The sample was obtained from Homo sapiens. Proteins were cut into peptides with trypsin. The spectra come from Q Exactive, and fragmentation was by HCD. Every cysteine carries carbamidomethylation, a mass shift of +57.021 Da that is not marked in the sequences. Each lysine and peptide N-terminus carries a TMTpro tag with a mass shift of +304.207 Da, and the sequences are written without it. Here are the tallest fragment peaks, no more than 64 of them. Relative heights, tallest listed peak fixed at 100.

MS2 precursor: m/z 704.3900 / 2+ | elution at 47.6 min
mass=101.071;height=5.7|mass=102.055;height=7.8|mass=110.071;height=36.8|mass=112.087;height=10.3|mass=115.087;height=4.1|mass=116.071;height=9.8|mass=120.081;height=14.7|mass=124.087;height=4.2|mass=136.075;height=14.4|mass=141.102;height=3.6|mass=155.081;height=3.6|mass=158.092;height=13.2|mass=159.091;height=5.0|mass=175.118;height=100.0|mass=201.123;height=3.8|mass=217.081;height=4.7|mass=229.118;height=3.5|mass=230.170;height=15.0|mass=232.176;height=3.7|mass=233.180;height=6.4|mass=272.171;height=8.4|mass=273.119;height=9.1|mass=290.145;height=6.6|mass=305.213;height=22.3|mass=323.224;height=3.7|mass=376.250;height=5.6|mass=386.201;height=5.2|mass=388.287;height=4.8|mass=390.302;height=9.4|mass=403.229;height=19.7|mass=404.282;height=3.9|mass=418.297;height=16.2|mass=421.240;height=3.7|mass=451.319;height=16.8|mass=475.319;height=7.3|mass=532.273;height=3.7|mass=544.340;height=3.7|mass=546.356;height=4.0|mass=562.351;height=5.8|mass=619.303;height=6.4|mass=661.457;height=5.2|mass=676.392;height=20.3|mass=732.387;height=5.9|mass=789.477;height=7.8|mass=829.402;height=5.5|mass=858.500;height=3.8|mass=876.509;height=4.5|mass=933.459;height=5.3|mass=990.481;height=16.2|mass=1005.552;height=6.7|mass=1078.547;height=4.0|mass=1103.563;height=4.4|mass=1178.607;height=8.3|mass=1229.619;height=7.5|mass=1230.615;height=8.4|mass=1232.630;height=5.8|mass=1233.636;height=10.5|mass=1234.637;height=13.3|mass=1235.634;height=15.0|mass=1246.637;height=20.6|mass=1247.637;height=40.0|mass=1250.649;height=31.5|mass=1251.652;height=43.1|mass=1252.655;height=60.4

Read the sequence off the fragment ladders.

Precursor m/z 704.3900, charge 2+, neutral mass 1406.765 Da.

The y series goes from the C-terminus, and its starting value is water plus a proton (19.018):
y1 175.118: +156.100 = R
y2 290.145: +115.027 = D
y3 403.229: +113.084 = L/I
y4 532.273: +129.044 = E
y5 619.303: +87.030 = S
y6 732.387: +113.084 = L/I
y8 933.459: +201.072 = a mass that would fit N + S
y9 990.481: +57.022 = G
What is left from the last y ion to MH+: 417.29 = L/I with the terminal +304.21

Reading from the N-terminal end, the b series starts at a proton (1.007):
b1 418.297: +417.290 = L/I with the terminal +304.21
b2 475.319: +57.022 = G
b3 562.351: +87.032 = S
b4 676.392: +114.041 = N
b5 789.477: +113.085 = L/I
b6 876.509: +87.032 = S
b7 1005.552: +129.043 = E
Gap between the last b ion and the whole peptide (MH+, less water): 384.21 = residues left unassigned

Answer: the peptide is LGSNLSELDR, with calculated mass 1406.769 Da. Note that the steps do not separate L from I.

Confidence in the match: very strong
What each peak is:
y1 175.118
y2 290.145
y3 403.229
y4 532.273
y5 619.303
y6 732.387
y8 933.459
y9 990.481
b1 418.297
b2 475.319
b3 562.351
b4 676.392
b5 789.477
b6 876.509
b7 1005.552
y1-NH3 158.092
y2-NH3 273.119
y3-NH3 386.201
y7-NH3 829.402
b3-H2O 544.340
b6-H2O 858.500
a1 390.302
immonium E 102.055
immonium R-NH3 112.087
cleaved tag 305.213